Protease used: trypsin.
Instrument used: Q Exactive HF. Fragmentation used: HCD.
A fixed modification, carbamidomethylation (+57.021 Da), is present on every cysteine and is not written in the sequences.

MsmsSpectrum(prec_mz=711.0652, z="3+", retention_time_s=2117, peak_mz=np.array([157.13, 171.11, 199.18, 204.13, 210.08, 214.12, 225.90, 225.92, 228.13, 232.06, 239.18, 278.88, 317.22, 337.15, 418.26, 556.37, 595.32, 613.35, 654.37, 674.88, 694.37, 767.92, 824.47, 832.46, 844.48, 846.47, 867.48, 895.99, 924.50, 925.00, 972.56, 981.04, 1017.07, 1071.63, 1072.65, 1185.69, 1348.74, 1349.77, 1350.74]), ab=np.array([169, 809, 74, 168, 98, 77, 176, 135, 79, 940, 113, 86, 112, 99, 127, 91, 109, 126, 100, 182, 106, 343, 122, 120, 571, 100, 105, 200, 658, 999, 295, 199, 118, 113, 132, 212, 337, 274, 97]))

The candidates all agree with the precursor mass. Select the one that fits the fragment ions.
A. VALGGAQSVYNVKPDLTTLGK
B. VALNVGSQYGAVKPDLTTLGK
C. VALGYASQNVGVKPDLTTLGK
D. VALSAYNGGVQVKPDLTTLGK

Option A.

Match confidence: secure, 99%
Matched peaks: {"y_2": 204.13, "y_3": 317.22, "y_4": 418.26, "y_8": 844.48, "y_9": 972.56, "y_10": 1071.63, "y_11": 1185.69, "y_12": 1348.74, "y_12^2": 674.88, "y_14^2": 767.92, "y_16^2": 867.48, "y_17^2": 895.99, "y_18^2": 924.50, "y_19^2": 981.04, "b_2": 171.11, "int(NV)": 214.12, "int(LGG)": 228.13, "y_18^2 M+1": 925.00}